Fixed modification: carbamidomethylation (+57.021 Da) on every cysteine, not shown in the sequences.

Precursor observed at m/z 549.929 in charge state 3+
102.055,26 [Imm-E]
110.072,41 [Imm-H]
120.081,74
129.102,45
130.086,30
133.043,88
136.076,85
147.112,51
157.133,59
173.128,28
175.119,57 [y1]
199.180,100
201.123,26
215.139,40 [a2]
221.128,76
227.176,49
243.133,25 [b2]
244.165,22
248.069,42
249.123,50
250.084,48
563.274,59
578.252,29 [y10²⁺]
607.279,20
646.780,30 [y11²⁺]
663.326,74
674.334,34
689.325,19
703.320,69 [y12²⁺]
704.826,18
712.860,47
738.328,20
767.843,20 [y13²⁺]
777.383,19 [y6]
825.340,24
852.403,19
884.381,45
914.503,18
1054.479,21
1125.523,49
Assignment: LELHGSPDVESWTR with a sodium ion in place of a proton (+21.982 Da) (unlocalised), low
Observed mass: 1646.765 Da

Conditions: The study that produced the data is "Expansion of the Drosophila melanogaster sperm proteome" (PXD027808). The analysed material came from Drosophila melanogaster. The sample: strain: w1118; material: sperm from seminal vesicles; time: 7 days old; medium: cornmeal medium. Digestion protease: trypsin. Recorded on Q Exactive.